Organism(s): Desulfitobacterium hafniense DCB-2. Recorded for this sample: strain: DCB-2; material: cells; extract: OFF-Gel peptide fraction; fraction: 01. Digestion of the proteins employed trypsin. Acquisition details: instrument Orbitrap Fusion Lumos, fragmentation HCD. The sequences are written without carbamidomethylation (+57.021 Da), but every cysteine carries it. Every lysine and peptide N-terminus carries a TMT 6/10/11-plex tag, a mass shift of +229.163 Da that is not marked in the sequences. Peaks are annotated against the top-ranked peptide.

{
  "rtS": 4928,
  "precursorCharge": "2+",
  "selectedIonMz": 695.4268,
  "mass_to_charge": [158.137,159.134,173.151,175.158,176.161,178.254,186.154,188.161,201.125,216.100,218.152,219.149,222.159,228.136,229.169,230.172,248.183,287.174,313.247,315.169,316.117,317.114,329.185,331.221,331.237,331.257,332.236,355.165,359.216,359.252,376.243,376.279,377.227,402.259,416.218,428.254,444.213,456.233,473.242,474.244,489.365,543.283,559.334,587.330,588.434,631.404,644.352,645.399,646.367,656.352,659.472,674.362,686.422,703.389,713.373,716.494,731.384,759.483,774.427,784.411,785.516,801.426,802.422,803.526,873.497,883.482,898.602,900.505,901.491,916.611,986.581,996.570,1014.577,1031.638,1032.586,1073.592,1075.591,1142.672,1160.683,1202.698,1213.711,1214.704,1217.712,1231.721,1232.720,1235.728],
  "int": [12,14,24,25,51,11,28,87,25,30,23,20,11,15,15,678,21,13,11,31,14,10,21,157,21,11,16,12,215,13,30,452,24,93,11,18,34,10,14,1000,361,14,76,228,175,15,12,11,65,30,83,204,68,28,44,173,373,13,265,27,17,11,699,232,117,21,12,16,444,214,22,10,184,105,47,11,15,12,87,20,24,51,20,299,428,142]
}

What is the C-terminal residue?
Lysine, i.e. K.

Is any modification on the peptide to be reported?
No, none to report.

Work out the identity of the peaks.
- 376.279: y1 +K
- 489.365: y2 +L
- 588.434: y3 +V
- 659.472: y4 +A
- 716.494: y5 +G
- 803.526: y6 +S
- 916.611: y7 +L
- 1031.638: y8 +D
- 359.216: b1 +E
- 474.244: b2 +D
- 587.330: b3 +L
- 674.362: b4 +S
- 731.384: b5 +G
- 802.422: b6 +A
- 901.491: b7 +V
- 1014.577: b8 +L
- 359.252: y1-NH3
- 785.516: y6-H2O
- 898.602: y7-H2O
- 456.233: b2-H2O
- 656.352: b4-H2O
- 713.373: b5-H2O
- 784.411: b6-H2O
- 883.482: b7-H2O
- 996.570: b8-H2O
- 331.221: a1
- 559.334: a3
- 646.367: a4
- 703.389: a5
- 774.427: a6
- 873.497: a7
- 986.581: a8
- 686.422: parent-H2O++
- 201.125: internal LS
- 216.100: internal SGA
- 228.136: internal GAV
- 315.169: internal SGAV
- 329.185: internal LSGA
- 230.172: cleaved tag

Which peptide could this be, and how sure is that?
EDLSGAVLK
Match probability: 99%